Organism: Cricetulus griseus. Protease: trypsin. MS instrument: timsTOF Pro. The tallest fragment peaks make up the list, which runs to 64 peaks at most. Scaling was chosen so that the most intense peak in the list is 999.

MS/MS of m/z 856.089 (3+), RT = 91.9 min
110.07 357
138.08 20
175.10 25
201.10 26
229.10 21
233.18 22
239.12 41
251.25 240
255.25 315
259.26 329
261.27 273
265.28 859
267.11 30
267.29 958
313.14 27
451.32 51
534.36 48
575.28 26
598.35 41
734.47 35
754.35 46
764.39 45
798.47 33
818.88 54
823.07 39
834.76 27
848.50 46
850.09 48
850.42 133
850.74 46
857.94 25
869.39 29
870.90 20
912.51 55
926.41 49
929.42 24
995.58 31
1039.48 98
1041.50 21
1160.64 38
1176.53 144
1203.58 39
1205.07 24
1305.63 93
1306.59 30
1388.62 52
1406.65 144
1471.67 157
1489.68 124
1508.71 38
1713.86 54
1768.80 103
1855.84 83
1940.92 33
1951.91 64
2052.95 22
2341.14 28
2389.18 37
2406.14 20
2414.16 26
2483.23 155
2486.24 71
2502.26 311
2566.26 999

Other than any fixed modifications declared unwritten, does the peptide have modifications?
Yes, this peptide has a TMTpro tag on the N-terminus, carbamidomethylation on C5, oxidation on M16 and a TMTpro tag on K17.

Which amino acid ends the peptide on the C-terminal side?
Lysine, written K.

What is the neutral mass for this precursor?
2565.245 Da, found by subtracting 1.00728 from the m/z and multiplying the difference by 3.

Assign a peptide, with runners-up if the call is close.
[TMTpro]-GMESC[Carbamidomethyl]GIHETTFNSIM[Oxidation]K[TMTpro], probability 0.99

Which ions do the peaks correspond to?
precursor (2566.26) | immonium H (110.07) | b8 (1176.53) | b10 (1406.65) | precursor-NH3³⁺ (850.42) | b11-H2O (1489.68) | b13 (1768.80) | b7 (1039.48) | b14 (1855.84) | b15-NH3 (1951.91) | y5 (912.51) | b12-H2O²⁺ (818.88) | b10-H2O (1388.62) | y1 (451.32) | b6 (926.41) | precursor-H2O³⁺ (850.09) | y2-CH4SO (534.36) | b11²⁺ (754.35) | y10²⁺ (764.39) | y2 (598.35) | y7 (1160.64) | y4-CH4SO (734.47) | y4 (798.47) | b5 (869.39) | precursor-CH4SO³⁺ (834.76)

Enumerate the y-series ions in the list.
y1, y2, y4, y5, y7 and y10.

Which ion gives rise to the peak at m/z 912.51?
That peak, m/z 912.51, is y5: the last 5 residues (NSIMK), charge 1+.